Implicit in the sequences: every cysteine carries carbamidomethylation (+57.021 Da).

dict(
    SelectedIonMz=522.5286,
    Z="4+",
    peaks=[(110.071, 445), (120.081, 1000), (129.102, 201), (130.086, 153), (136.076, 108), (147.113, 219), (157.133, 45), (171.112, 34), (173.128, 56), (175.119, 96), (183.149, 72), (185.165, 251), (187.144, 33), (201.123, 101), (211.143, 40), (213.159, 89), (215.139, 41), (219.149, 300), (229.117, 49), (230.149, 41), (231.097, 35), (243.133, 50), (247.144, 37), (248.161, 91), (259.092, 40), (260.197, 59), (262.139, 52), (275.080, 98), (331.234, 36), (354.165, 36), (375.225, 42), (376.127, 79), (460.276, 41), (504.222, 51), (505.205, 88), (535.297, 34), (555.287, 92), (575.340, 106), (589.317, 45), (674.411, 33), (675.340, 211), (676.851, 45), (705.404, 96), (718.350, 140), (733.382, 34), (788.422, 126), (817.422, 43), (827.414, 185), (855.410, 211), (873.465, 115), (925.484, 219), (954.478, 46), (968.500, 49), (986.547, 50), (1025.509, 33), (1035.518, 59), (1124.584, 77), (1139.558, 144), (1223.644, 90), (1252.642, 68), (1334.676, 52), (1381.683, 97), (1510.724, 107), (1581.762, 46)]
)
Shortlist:
1. FVTARPEYHLGNIEEALK 99%
Mods: none
Elemental formula: C95H147N25O28
Calculated mass: 2086.0847 Da
Mass error: +0.3 ppm
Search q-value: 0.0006
Stretches of unproven order: F1-V2, T3-H9, G11-I13
Fragment matches: 147.113 y1 +K, 260.197 y2 +L, 331.234 y3 +A, 460.276 y4 +E, 589.317 y5 +E, 873.465 y8 +GNI, 986.547 y9 +L, 247.144 b2 +FV, 129.102 y1-H2O, 130.086 y1-NH3, 219.149 a2, 110.071 immonium H, 120.081 immonium F, 136.076 immonium Y

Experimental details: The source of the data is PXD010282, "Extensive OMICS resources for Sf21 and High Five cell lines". The study covers Spodoptera frugiperda and Trichoplusia ni. The proteins had been digested by trypsin. Fragments with a clear isotope pattern were recalculated as singly charged ions.